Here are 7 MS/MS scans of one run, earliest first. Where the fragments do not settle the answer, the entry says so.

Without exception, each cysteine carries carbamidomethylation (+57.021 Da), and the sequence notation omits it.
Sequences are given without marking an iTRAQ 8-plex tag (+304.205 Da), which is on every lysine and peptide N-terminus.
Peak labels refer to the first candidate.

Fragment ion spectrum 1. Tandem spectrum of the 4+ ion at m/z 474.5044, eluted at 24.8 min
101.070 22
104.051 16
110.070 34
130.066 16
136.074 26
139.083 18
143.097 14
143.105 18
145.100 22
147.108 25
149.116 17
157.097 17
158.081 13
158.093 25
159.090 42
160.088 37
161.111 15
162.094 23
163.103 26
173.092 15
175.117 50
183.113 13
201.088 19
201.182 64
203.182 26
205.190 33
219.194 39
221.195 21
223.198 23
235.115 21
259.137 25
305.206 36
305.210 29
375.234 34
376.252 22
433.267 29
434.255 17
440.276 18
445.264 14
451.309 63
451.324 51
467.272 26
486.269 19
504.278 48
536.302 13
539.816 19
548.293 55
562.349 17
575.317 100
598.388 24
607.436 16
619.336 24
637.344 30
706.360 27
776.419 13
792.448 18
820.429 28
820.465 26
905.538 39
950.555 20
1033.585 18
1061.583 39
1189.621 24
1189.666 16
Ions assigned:
175.117 y1+ +R
375.234 y3+ +VT
504.278 y4+ +E
575.317 y5+ +A
706.360 y6+ +M
434.255 b1+ +E
467.272 b5++
1061.583 b6+ +Q
1189.666 b7+ +Q
158.093 y1-NH3+
259.137 y2-NH3+
486.269 y4-H2O+
101.070 imm(Q)
104.051 imm(M)
Proposed peptide: ERETLQQMAEVTR
Estimated probability: 0.99
Theoretical neutral mass: 1893.9885 Da | Source protein: Glucosidase 2 subunit beta (PRKCSH, A0ABI7ZR54) | Observed mass: 1893.988 Da

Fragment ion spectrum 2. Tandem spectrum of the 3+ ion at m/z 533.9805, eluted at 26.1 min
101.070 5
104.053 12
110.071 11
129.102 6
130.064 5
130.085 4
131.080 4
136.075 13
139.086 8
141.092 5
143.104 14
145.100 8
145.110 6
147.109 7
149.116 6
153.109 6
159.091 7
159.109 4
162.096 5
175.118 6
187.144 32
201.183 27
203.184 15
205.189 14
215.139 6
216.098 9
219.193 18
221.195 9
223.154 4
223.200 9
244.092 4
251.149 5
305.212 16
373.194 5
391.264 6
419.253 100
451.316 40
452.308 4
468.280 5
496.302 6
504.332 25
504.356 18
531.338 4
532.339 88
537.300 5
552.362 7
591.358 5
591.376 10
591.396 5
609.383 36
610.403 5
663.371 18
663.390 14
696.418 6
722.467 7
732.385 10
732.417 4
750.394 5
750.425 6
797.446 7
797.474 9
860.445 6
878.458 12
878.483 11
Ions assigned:
451.316 y1+ +K
552.362 y2+ +T
609.383 y3+ +G
722.467 y4+ +L
419.253 b1+ +N
532.339 b2+ +L
663.371 b3+ +M
750.394 b4+ +S
878.458 b5+ +Q
591.376 y3-H2O+
732.385 b4-H2O+
860.445 b5-H2O+
391.264 a1+
504.332 a2+
216.098 int SQ
101.070 imm(Q)
104.053 imm(M)
305.212 cleaved tag
Proposed peptide: NLMSQLGTK
Estimated probability: 0.99
Theoretical neutral mass: 1598.9275 Da | Source protein: t-SNARE coiled-coil homology domain-containing protein (STX12, A0ABI7YZ35) | Observed mass: 1598.920 Da

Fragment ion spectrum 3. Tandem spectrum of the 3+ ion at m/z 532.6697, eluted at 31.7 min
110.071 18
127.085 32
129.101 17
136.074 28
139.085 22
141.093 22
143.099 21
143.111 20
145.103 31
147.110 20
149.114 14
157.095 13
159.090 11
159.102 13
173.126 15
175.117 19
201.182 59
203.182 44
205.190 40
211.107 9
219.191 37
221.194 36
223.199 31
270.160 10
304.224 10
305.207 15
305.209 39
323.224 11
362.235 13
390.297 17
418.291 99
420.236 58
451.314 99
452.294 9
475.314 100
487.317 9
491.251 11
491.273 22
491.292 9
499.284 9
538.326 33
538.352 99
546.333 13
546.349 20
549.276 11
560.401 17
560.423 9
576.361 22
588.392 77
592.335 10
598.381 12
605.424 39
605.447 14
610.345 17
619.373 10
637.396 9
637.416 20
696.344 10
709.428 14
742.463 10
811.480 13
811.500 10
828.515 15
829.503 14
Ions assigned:
451.314 y1+ +K
538.352 y2+ +S
546.333 y9++
418.291 b1+ +L
619.373 b4+ +SGG
487.317 b2-H2O+
390.297 a1+
305.209 cleaved tag
Proposed peptide: LSGGLAAALSK
Estimated probability: 0.40
Next best: LQRQQVSK isolated at M+1 (confidence 0.15)
Observed mass: 1594.987 Da

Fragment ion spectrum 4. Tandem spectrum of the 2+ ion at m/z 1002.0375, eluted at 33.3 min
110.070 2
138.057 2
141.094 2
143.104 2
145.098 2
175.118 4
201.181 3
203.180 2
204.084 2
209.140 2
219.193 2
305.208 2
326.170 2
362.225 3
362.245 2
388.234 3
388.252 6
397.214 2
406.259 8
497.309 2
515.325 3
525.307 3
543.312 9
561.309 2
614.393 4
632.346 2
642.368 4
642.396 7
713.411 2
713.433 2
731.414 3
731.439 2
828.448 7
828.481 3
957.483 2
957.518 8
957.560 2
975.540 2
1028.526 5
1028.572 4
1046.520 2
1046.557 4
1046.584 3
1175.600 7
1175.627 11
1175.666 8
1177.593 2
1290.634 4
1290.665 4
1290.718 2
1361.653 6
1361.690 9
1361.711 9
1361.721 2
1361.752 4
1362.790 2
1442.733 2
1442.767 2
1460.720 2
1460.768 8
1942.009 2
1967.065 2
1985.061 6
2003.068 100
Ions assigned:
175.118 y1+ +R
561.309 y4+ +WVT
632.346 y5+ +A
731.414 y6+ +V
957.518 y8+ +PE
1028.572 y9+ +A
1175.627 y10+ +F
1290.634 y11+ +D
1361.690 y12+ +A
1460.768 y13+ +V
406.259 b1+ +T
543.312 b2+ +H
642.396 b3+ +V
713.433 b4+ +A
828.448 b5+ +D
1046.557 b7+ +FA
1442.767 b11+
713.411 y6-H2O+
1442.733 y13-H2O+
525.307 b2-H2O+
515.325 a2+
614.393 a3+
2003.068 parent+
326.170 int PEV
110.070 imm(H)
Proposed peptide: THVADFAPEVAWVTR
Estimated probability: 0.98
Theoretical neutral mass: 2002.0579 Da | Source protein: Glutamate--tRNA ligase (EPRS1, A0ABI7W2Q3) | Observed mass: 2002.060 Da

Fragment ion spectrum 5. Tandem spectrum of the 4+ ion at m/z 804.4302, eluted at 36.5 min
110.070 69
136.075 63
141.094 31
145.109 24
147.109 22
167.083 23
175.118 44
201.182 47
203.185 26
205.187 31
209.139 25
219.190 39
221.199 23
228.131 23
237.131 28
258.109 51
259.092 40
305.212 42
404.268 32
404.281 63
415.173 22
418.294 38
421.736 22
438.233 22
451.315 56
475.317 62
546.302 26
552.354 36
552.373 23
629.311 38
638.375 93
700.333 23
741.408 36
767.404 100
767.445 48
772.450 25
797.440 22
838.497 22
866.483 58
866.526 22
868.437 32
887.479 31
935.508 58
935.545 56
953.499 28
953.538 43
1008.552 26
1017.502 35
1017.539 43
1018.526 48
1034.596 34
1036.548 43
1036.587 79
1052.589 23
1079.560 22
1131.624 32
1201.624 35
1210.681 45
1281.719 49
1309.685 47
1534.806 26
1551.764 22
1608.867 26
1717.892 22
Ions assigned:
451.315 y1+ +K
552.373 y2+ +T
1036.587 y7+
1551.764 y12+
953.499 y16++
404.281 b1+ +V
475.317 b2+ +A
638.375 b3+ +Y
866.483 b5+ +EV
953.538 b6+ +S
1052.589 b7+ +V
1309.685 b9+ +QE
767.404 y12-H2O++
1717.892 y14-H2O+
935.508 b6-H2O+
1034.596 b7-H2O+
838.497 a5+
415.173 int YGGH
110.070 imm(H)
136.075 imm(Y)
305.212 cleaved tag
Proposed peptide: VAYEVSVQEAVALYGGHTPAGMQTK
Estimated probability: 0.90
Theoretical neutral mass: 3213.6954 Da | Source protein: Amine oxidase (AOC1, A0ABI7XRB1) | Observed mass: 3213.692 Da

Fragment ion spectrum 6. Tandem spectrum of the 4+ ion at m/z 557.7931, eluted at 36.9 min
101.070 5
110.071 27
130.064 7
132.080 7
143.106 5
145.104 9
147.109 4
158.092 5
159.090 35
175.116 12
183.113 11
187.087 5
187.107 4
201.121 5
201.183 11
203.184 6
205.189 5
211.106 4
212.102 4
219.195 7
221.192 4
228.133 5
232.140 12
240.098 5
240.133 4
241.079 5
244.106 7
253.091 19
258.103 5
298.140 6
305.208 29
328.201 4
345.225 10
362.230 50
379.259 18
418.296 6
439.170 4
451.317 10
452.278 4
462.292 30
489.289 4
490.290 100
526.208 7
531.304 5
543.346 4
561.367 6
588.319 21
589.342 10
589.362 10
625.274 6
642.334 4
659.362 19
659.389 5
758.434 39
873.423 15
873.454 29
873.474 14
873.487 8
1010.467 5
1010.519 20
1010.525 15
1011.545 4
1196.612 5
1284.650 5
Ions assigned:
175.116 y1+ +R
232.140 y2+ +G
345.225 y3+ +L
531.304 y4+ +W
588.319 y5+ +G
659.362 y6+ +A
758.434 y7+ +V
873.454 y8+ +D
1010.519 y9+ +H
1196.612 y10+ +W
362.230 b1+ +G
490.290 b2+ +Q
589.362 b3+ +V
158.092 y1-NH3+
328.201 y3-NH3+
642.334 y6-NH3+
462.292 a2+
561.367 a3+
187.107 int VS
228.133 int QV
244.106 int GW
253.091 int HD
439.170 int WHD
526.208 int SWHD
101.070 imm(Q)
110.071 imm(H)
159.090 imm(W)
Proposed peptide: GQVQEVSWHDVAGWLGR
Estimated probability: 0.99
Theoretical neutral mass: 2227.1441 Da | Source protein: ATP-dependent 6-phosphofructokinase (PFKL, A0ABI7XWV2) | Observed mass: 2227.143 Da

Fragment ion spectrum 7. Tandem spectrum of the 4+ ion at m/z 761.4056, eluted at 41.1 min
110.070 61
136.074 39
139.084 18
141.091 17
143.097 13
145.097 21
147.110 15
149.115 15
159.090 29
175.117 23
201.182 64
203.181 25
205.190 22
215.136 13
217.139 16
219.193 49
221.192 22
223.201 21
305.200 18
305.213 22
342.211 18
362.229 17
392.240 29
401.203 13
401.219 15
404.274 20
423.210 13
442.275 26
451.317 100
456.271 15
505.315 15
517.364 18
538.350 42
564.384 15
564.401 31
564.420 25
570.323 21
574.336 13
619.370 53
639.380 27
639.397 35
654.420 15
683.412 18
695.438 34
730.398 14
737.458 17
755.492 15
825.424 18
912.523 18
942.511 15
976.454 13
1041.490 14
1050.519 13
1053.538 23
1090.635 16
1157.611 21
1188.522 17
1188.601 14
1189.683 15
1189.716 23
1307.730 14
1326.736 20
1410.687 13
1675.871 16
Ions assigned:
451.317 y1+ +K
538.350 y2+ +S
639.397 y3+ +T
362.229 b1+ +G
976.454 b7+
1410.687 b11+
110.070 imm(H)
136.074 imm(Y)
159.090 imm(W)
305.213 cleaved tag
Proposed peptide: GPDDASETGYLWHVPLTFITSK
Estimated probability: 0.75
Observed mass: 3041.593 Da

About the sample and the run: Species of origin: Felis catus. Experimental condition: time: 7 days post-infection. The protease here was trypsin. Instrument = TripleTOF 5600.